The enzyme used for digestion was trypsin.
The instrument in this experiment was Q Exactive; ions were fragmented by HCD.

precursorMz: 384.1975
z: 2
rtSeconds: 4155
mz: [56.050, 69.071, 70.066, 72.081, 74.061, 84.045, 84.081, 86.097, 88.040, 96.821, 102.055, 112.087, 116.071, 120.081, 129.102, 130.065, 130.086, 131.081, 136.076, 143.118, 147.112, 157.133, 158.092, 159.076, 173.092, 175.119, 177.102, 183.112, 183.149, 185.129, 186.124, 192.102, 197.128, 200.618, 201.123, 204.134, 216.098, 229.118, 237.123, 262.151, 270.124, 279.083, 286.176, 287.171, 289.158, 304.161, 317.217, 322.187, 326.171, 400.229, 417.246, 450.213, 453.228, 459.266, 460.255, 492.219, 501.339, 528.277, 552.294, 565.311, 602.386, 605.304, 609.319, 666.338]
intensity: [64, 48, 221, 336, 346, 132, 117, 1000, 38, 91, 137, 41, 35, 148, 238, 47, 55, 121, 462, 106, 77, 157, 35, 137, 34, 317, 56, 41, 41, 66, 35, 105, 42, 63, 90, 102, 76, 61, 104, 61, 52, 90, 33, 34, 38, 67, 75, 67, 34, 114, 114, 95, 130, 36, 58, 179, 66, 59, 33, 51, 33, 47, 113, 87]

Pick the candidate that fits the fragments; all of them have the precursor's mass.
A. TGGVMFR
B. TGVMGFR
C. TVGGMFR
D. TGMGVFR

A, that is, TGGVMFR. The b and y ions that match come to 8 for A, 5 for B, 5 for C and 5 for D.

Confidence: almost certain
Ions assigned: y(1) (175.12); y(2) (322.19); y(3) (453.23); y(4) (552.29); y(5) (609.32); y(6) (666.34); b(2) (159.08); b(3) (216.10); y(1)-NH3 (158.09); a(1) (74.06); a(2) (131.08); V immonium (72.08); R-NH3 immonium (112.09); F immonium (120.08)